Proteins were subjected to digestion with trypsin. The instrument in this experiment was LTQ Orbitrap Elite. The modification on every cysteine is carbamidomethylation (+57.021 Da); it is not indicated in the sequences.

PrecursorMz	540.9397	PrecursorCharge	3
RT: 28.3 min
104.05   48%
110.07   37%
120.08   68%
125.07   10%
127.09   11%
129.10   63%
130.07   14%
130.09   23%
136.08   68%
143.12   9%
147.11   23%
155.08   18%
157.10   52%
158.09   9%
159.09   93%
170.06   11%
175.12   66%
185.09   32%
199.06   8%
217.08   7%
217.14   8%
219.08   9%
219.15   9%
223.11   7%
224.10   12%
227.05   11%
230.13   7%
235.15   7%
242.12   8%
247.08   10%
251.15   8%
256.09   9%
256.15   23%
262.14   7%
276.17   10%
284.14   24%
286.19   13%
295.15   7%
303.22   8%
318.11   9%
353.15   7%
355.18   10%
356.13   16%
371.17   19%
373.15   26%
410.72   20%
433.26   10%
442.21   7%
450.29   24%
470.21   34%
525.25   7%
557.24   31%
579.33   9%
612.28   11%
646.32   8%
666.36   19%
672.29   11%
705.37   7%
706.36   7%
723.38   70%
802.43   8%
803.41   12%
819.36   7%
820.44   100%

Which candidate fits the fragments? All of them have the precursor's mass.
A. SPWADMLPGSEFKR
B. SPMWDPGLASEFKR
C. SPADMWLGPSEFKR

(A)
The b and y ion matches total 12 for A, 6 for B and 8 for C.

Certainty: secure
Annotation:
ion	m/z
y7	820.44
Imm-W	159.09
y6	723.38
Imm-F	120.08
y1	175.12
a2	157.10
Imm-M	104.05
int(PWAD)	470.21
b2	185.09
b5	557.24
int(WAD)	373.15
y3	450.29
int(PW)	284.14
int(PW-CO)	256.15
y7^2+	410.72
y5	666.36
b3	371.17
int(PG)	155.08
y2-NH3	286.19
y7-NH3	803.41
int(PGS-H2O)	224.10
int(PG-CO)	127.09
int(PWA)	355.18
int(DM)	247.08
y3-NH3	433.26
int(FK)	276.17
int(ADM)	318.11
y4	579.33
int(DM-CO)	219.08
y1-NH3	158.09
y7-H2O	802.43
int(PGS)	242.12
y2	303.22
int(PGSEFK)	646.32
b4	442.21
y6-H2O	705.37
y6-NH3	706.36
int(SE)	217.08